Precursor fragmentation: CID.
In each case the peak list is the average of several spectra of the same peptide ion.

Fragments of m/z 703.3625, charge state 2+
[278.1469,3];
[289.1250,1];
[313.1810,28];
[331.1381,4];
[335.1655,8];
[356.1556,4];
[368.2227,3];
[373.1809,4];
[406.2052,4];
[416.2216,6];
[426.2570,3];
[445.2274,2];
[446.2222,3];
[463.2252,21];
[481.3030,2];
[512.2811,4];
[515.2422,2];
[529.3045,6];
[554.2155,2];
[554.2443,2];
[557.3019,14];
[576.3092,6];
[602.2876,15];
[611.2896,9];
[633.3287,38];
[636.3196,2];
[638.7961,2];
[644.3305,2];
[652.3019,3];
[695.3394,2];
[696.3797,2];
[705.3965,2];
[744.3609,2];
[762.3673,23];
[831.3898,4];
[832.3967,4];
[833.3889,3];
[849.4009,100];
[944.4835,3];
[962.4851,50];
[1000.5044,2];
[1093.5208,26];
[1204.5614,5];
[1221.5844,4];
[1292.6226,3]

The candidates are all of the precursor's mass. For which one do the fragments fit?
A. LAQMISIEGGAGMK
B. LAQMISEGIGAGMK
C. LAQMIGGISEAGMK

B = LAQMISEGIGAGMK. Tally of matched b and y ions: 15 for A, 17 for B and 12 for C.

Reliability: very high, 99%
Identified fragments: 278.1469 (y2 +MK), 335.1655 (y3 +G), 406.2052 (y4 +A), 463.2252 (y5 +G), 576.3092 (y6 +I), 633.3287 (y7 +G), 762.3673 (y8 +E), 849.4009 (y9 +S), 962.4851 (y10 +I), 1093.5208 (y11 +M), 1221.5844 (y12 +Q), 611.2896 (y12(2+)), 1292.6226 (y13 +A), 313.1810 (b3 +LAQ), 557.3019 (b5 +MI), 644.3305 (b6 +S), 1000.5044 (b10), 744.3609 (y8-H2O), 373.1809 (y8-NH3(2+)), 831.3898 (y9-H2O), 944.4835 (y10-H2O), 1204.5614 (y12-NH3), 602.2876 (y12-H2O(2+)), 529.3045 (a5), 331.1381 (int. AQM), 832.3967 (y9-H2O isotope), 833.3889 (y9-H2O 2nd isotope)